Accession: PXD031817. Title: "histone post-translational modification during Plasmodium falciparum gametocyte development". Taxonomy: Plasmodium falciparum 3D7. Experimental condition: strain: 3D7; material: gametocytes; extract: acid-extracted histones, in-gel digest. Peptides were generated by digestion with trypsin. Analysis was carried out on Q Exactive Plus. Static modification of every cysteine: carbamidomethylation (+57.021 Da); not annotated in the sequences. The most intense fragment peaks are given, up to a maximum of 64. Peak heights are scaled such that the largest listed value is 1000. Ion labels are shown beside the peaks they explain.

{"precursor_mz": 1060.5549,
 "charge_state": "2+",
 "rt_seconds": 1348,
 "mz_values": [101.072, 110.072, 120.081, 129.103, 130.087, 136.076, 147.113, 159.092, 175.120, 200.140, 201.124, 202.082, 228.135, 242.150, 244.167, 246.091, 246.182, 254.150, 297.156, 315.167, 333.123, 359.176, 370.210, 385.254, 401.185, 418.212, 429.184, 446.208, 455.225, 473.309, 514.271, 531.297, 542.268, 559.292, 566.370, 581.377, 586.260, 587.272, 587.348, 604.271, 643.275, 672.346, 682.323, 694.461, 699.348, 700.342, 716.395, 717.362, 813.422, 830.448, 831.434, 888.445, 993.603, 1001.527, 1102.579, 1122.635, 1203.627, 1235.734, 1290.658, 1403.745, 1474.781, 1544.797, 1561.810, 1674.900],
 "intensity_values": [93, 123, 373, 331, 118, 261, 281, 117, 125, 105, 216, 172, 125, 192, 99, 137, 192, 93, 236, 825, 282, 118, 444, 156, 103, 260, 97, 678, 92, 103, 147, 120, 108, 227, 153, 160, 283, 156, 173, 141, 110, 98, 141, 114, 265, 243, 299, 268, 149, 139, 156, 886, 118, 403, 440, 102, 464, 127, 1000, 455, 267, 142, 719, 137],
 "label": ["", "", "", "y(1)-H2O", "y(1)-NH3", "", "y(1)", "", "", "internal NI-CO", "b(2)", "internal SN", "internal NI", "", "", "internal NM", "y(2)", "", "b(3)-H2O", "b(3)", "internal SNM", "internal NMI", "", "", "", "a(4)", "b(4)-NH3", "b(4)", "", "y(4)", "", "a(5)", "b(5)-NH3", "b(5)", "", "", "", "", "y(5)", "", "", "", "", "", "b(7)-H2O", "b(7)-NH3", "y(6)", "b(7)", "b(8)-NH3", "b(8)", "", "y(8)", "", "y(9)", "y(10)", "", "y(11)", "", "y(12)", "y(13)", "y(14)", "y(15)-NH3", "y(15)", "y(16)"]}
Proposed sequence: LSNMISALSTTIGDENNIVK
Probability: 99%
Other candidates: nothing close
Elemental formula: C89H154N24O33S; Calculated mass: 2119.0831 Da; Error: +5.7 ppm; Bonds covered: 16 of 19; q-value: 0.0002; Source protein: 26S proteasome regulatory subunit RPN1, putative (PF3D7_0205900, O96153); Species: Plasmodium falciparum